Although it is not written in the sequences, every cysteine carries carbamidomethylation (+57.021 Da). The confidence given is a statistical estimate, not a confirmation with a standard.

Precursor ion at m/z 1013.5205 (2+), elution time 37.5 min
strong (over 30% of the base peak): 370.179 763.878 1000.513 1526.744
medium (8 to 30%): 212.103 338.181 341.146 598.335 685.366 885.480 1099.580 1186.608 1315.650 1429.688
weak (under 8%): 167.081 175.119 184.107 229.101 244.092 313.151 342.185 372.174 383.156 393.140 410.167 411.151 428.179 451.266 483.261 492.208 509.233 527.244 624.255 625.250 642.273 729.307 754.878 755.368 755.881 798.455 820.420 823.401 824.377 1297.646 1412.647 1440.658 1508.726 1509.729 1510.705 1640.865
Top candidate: CILLPNESVDSLSFLYR (99%)
Modified residues: only the fixed ones | Chemical formula: C91H144N22O28S | Explained intensity: 79% | Cleavages seen: 14 of 16 | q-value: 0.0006 | Measured neutral mass: 2025.026 Da | Order not fixed by the main ion series: C1-L3
Assignments:
y1+	175.119
y2+	338.181
y3+	451.266
y4+	598.335
y5+	685.366
y6+	798.455
y7+	885.480
y8+	1000.513
y9+	1099.580
y10+	1186.608
y11+	1315.650
y12+	1429.688
y13+	1526.744
y13++	763.878
y14++	820.420
y11-H2O+	1297.646
y13-H2O+	1508.726
y13-NH3+	1509.729
y13-H2O++	754.878
y13-NH3++	755.368
b7-NH3+	823.401
internal PN-CO	184.107
internal PN	212.103
internal NE	244.092
internal PNE	341.146
internal PNES	428.179
internal PNESV	527.244
internal PNESVD	642.273

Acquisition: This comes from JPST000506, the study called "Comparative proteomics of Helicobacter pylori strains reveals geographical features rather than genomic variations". The sample: organism: Helicobacter pylori. Proteins were subjected to digestion with trypsin.